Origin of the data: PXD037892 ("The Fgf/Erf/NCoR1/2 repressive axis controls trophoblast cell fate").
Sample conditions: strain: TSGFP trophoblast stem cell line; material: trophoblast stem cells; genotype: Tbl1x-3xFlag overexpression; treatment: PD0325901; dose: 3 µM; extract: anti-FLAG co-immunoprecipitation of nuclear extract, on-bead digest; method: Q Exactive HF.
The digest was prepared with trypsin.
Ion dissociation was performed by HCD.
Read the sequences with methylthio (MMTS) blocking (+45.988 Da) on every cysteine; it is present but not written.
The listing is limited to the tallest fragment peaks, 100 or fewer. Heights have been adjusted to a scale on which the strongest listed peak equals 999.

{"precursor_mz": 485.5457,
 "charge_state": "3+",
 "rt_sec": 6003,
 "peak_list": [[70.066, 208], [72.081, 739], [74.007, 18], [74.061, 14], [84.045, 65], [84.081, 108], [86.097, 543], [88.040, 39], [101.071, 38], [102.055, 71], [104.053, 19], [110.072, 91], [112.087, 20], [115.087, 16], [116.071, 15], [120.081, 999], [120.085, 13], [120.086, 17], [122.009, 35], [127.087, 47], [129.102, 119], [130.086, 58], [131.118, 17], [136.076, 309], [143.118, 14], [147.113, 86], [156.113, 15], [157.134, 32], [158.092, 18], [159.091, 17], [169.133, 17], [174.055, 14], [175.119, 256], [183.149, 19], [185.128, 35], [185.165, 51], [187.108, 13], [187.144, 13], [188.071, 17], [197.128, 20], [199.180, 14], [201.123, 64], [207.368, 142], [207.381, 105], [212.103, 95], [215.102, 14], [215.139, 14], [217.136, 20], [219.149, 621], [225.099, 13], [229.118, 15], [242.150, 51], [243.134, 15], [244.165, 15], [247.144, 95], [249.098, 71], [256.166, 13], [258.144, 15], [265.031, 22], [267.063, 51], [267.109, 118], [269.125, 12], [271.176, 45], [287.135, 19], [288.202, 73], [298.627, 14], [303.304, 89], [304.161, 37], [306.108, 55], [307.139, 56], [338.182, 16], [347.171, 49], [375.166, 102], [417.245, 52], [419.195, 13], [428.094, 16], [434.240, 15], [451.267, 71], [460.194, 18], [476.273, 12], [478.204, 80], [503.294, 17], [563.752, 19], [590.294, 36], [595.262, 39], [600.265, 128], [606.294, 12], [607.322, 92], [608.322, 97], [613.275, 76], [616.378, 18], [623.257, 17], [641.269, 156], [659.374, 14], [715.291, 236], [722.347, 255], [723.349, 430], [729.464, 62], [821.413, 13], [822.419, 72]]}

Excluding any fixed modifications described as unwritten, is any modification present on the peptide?
Negative.

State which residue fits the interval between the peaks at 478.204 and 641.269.
A residue mass of 163.063, that of tyrosine (Y), matches the observed gap of 163.065.

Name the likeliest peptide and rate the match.
EHPNYVDCYLR
ID confidence: almost certain, 99%

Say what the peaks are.
70.066  imm(P)
72.081  imm(V)
84.045  imm(E-H2O)
86.097  imm(L/I)
88.040  imm(D)
102.055  a1
110.072  imm(H)
112.087  imm(R-NH3)
136.076  imm(Y)
158.092  y1-NH3
175.119  y1
249.098  b2-H2O
267.109  b2
271.176  y2-NH3
288.202  y2
375.166  int PNY
428.094  int DCY
434.240  y3-NH3
451.267  y3
460.194  b4-H2O
478.204  b4
600.265  y4
613.275  a5
623.257  b5-H2O
641.269  b5
715.291  y5

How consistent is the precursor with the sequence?
Calculation gives m/z 485.5446, hence an error of +2.3 ppm.

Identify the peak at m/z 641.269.
m/z 641.269 represents b5, namely the first 5 residues (EHPNY), charge 1+.

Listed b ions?
b2, b4 and b5.